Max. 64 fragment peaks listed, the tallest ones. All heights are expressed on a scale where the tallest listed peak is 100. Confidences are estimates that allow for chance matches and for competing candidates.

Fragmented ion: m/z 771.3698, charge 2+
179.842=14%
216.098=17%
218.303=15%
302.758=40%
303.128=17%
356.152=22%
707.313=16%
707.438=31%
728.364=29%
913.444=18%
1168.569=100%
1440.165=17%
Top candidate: TNSAPASANPAQEGAR (0.90)
Modified residues: none
Formula: C61H100N22O25
Calculated monoisotopic mass: 1540.7230 Da
Precursor error: +1.3 ppm
Neutral mass: 1540.725 Da
Stretches of unproven order: T1-N2, P5-S7, A8-N9, P10-R16
Explained peaks:
- 728.364: y7
- 913.444: y9
- 1168.569: y12
- 216.098: b2
- 303.128: b3
- 356.152: b4-H2O

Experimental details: The sample derives from Chlamydomonas reinhardtii. Sample details: material: cells; extract: N-terminal peptides enriched by strong cation exchange; mix: wild type (light label) and metacaspase mutant (heavy label). Peptides were produced with trypsin as the protease. Spectra from Q Exactive HF, fragmentation method HCD.